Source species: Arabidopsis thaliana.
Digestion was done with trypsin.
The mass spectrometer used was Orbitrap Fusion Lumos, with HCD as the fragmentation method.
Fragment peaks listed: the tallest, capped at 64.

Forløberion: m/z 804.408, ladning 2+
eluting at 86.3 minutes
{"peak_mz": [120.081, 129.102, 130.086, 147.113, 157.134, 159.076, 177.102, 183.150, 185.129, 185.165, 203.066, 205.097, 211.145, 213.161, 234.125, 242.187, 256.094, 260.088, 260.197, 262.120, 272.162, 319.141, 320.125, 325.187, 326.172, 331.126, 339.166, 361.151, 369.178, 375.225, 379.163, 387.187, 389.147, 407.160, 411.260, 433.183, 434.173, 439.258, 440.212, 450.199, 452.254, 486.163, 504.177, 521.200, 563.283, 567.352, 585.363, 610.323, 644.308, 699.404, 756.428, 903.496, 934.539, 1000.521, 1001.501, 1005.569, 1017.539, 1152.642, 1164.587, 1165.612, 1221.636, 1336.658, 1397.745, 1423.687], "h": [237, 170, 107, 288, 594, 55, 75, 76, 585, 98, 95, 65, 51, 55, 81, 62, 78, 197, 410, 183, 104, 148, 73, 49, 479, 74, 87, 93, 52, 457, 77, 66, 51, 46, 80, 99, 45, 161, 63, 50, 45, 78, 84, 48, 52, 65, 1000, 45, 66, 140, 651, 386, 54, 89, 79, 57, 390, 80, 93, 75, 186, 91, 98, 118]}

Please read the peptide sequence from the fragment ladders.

Precursor at m/z 804.408 and 2+, hence neutral mass 1606.801 Da.

The y series is read from the C-terminus and starts from water plus a proton (19.018):
y1 147.113: +128.095 = K
y2 260.197: +113.084 = L/I
y3 375.225: +115.028 = D
y5 585.363: +210.138 = perhaps L/I + P (order unknown)
y6 699.404: +114.041 = N
y7 756.428: +57.024 = G
y8 903.496: +147.068 = F
y9 1017.539: +114.043 = N
y11 1221.636: +204.097 = perhaps F + G (order unknown)
y12 1336.658: +115.022 = D
y13 1423.687: +87.029 = S
From the last y ion to the whole peptide (MH+): 184.12 = perhaps A + L/I (order unknown)

The b series goes from the N-terminus, and its starting value is a proton (1.007):
b2 185.129: +184.122 = perhaps A + L/I (order unknown)
b3 272.162: +87.033 = S
b4 387.187: +115.025 = D

What the steps support is <184.122>SD<204.097>NFGN<210.138>DLK; they leave the rest open. Mass does not tell L from I, so L stands for either.

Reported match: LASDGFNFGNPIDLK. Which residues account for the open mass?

The gap of 184.122 is LA, calculated 184.121.
The gap of 204.097 is GF, calculated 204.090.
The gap of 210.138 is PI, calculated 210.137.
Its calculated mass is 1606.799 Da, and the precursor gives 1606.801.

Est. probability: 0.99
Peak labels: [(120.08, "imm(F)"), (129.10, "y1-H2O"), (130.09, "y1-NH3"), (147.11, "y1"), (157.13, "a2"), (159.08, "int AS"), (177.10, "int GF-CO"), (183.15, "int PI-CO"), (185.13, "b2"), (203.07, "int SD"), (205.10, "int GF"), (211.15, "int PI"), (234.13, "int FN-CO"), (242.19, "y2-H2O"), (260.09, "int SDG"), (260.20, "y2"), (262.12, "int FN"), (272.16, "b3"), (319.14, "int GFN"), (320.13, "int DGF"), (325.19, "int NPI"), (326.17, "int PID"), (331.13, "int ASDG"), (369.18, "b4-H2O"), (375.23, "y3"), (387.19, "b4"), (407.16, "int SDGF"), (433.18, "int NFGN"), (439.26, "int PIDL"), (440.21, "int NPID"), (452.25, "y8++"), (567.35, "y5-H2O"), (585.36, "y5"), (699.40, "y6"), (756.43, "y7"), (903.50, "y8"), (1000.52, "y9-NH3"), (1017.54, "y9"), (1221.64, "y11"), (1336.66, "y12"), (1423.69, "y13")]